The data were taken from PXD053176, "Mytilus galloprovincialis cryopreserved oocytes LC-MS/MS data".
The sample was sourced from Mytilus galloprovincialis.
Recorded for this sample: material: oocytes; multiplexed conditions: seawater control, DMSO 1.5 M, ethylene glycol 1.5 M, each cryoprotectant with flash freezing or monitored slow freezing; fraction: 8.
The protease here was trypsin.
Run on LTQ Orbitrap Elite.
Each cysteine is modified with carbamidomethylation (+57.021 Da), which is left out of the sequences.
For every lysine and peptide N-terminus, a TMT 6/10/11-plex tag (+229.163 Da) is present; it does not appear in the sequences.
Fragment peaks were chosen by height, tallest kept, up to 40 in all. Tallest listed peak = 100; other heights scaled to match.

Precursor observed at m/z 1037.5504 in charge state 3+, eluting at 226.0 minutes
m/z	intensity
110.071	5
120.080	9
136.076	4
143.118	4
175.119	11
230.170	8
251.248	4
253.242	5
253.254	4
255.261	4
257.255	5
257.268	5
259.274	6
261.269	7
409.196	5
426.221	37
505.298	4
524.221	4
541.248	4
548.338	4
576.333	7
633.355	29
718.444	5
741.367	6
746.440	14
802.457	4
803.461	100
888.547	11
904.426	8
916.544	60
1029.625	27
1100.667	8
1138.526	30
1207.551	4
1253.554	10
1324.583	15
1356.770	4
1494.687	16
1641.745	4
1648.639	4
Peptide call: FAGAGLGLLAAAGGLFGIAN(deam)SFYTVDGGHR
Probability correct: 99%
Chemical formula: C140[13C]4H217N36[15N]O40; Calculated monoisotopic mass: 3109.6188 Da; Mass error: +3.4 ppm; Explained intensity: 87%; Source protein: Prohibitin (MGAL_10B003470, A0A8B6BJW5); Location: 20-49; Taxon: Mytilus galloprovincialis; Stretches of unproven order: F1-G3, A11-F16, G17-I18, S21-F22, T24-V25, G27-H29
Assignments:
110.071	5	Imm-H
120.080	9	Imm-F
136.076	4	Imm-Y
143.118	4	unassigned
175.119	11	y1
230.170	8	intact tag
251.248	4	unassigned
253.242	5	unassigned
253.254	4	unassigned
255.261	4	unassigned
257.255	5	unassigned
257.268	5	unassigned
259.274	6	unassigned
261.269	7	unassigned
409.196	5	y4-NH3
426.221	37	y4
505.298	4	b3
524.221	4	y5-NH3
541.248	4	y5
548.338	4	a4
576.333	7	b4
633.355	29	b5
718.444	5	a6
741.367	6	y7
746.440	14	b6
802.457	4	unassigned
803.461	100	b7
888.547	11	a8
904.426	8	y8
916.544	60	b8
1029.625	27	b9
1100.667	8	b10
1138.526	30	y10
1207.551	4	unassigned
1253.554	10	y11
1324.583	15	y12
1356.770	4	unassigned
1494.687	16	y14
1641.745	4	unassigned
1648.639	4	unassigned